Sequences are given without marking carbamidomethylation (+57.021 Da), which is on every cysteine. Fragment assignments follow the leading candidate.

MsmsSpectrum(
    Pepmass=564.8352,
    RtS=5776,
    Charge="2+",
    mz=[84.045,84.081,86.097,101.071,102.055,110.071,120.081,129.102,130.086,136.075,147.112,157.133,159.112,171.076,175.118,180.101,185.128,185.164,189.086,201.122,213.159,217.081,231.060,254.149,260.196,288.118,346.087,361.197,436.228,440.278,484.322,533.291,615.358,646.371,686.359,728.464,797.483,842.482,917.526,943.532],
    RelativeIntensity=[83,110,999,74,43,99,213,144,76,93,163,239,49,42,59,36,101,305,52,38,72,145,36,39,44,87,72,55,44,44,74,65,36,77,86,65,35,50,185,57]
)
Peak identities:
| m/z | ion |
|---|---|
| 147.112 | y1 +K |
| 260.196 | y2 +L |
| 728.464 | y6 |
| 217.081 | b2 +TD |
| 288.118 | b3 +A |
| 129.102 | y1-H2O |
| 130.086 | y1-NH3 |
| 189.086 | a2 |
| 84.045 | imm Q-NH3 |
| 84.081 | imm K-NH3 |
| 86.097 | imm L/I |
| 101.071 | imm Q |
Top hit: TDAIQNILLK
Probability: 99%
Chemical formula: C50H89N13O16 | Calculated mass: 1127.6550 Da | Error: +0.7 ppm | Matched intensity: 47% | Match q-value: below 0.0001 | Source protein: Bactericidal permeability-increasing protein (bpifcl, A0A671VJD1) | Protein positions: 413-422 | Organism: Sparus aurata | Precursor neutral mass: 1127.656 Da

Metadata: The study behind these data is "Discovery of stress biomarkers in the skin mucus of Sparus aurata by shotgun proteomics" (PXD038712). organism=Sparus aurata. Conditions of this sample: material: skin mucus; treatment: hypoxia. Proteins were subjected to digestion with trypsin. Data were collected on Q Exactive.